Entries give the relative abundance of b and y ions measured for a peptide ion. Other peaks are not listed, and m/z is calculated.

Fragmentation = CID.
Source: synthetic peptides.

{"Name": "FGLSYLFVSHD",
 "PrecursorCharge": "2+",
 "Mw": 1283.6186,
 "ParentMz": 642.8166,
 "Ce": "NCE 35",
 "ions": [[205.0972,83,"b2"],[271.1037,139,"y2"],[318.1812,111,"b3"],[358.1357,333,"y3"],[359.1819,55,"y6 2+"],[405.2133,111,"b4"],[457.2041,472,"y4"],[540.7717,222,"y9 2+"],[568.2766,333,"b5"],[569.2824,111,"y10 2+"],[576.2979,389,"b10 2+"],[604.2725,999,"y5"],[681.3607,222,"b6"],[717.3566,916,"y6"],[828.4291,166,"b7"],[880.4199,749,"y7"],[927.4974,194,"b8"],[967.4520,943,"y8"],[1014.5295,55,"b9"],[1080.5360,166,"y9"],[1137.5575,83,"y10"]]}

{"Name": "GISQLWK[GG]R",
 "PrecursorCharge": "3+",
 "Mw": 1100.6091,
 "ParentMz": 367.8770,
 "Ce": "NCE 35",
 "ions": [[171.1128,130,"b2"],[175.1190,10,"y1"],[302.1717,40,"y3 2+"],[358.7137,30,"y4 2+"],[417.2568,20,"y2"],[422.7430,20,"y5 2+"],[464.2560,10,"b7 2+"],[466.2591,999,"y6 2+"],[499.2875,20,"b5"],[603.3362,20,"y3"],[716.4202,30,"y4"]]}

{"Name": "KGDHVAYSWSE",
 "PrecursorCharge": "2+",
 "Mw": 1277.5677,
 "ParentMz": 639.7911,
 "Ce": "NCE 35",
 "ions": [[235.0925,170,"y2"],[301.1506,20,"b3"],[386.1928,20,"b7 2+"],[421.1718,100,"y3"],[429.7089,30,"b8 2+"],[438.2096,70,"b4"],[489.7194,110,"y8 2+"],[508.2038,220,"y4"],[522.7485,170,"b9 2+"],[537.2780,310,"b5"],[547.2329,30,"y9 2+"],[566.2645,999,"b10 2+"],[575.7437,80,"y10 2+"],[608.3151,360,"b6"],[671.2672,100,"y5"],[742.3043,210,"y6"],[771.3784,480,"b7"],[841.3727,50,"y7"],[858.4105,220,"b8"],[978.4316,30,"y8"],[1044.4897,350,"b9"],[1093.4585,10,"y9"],[1131.5217,190,"b10"],[1150.4800,160,"y10"]]}

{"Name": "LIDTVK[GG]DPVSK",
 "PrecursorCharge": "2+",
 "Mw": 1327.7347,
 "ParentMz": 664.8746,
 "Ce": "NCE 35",
 "ions": [[227.1754,90,"b2"],[234.1448,140,"y2"],[273.1501,20,"y5 2+"],[333.2133,40,"y3"],[342.2024,170,"b3"],[392.7318,50,"b6 2+"],[394.2191,50,"y6 2+"],[430.2660,939,"y4"],[443.2500,220,"b4"],[450.2453,40,"b7 2+"],[494.2771,170,"y8 2+"],[498.7717,50,"b8 2+"],[542.3184,390,"b5"],[545.2930,460,"y5"],[548.3058,70,"b9 2+"],[551.7906,869,"y9 2+"],[591.8219,80,"b10 2+"],[608.3326,799,"y10 2+"],[784.4564,290,"b6"],[787.4308,999,"y6"],[886.4993,210,"y7"],[899.4833,539,"b7"],[987.5469,320,"y8"],[996.5360,20,"b8"],[1095.6045,140,"b9"],[1102.5739,509,"y9"],[1182.6365,270,"b10"]]}

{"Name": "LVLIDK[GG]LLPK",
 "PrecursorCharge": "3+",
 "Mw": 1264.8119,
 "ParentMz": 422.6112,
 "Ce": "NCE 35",
 "ions": [[147.1128,20,"y1"],[213.1598,130,"b2"],[244.1656,150,"y2"],[326.2438,50,"b3"],[356.7394,40,"y5 2+"],[357.2496,90,"y3"],[414.2529,120,"y6 2+"],[439.3279,20,"b4"],[455.2920,30,"b7 2+"],[470.7949,160,"y7 2+"],[511.8340,70,"b8 2+"],[527.3370,999,"y8 2+"],[554.3548,20,"b5"],[576.8712,90,"y9 2+"],[827.4985,20,"y6"]]}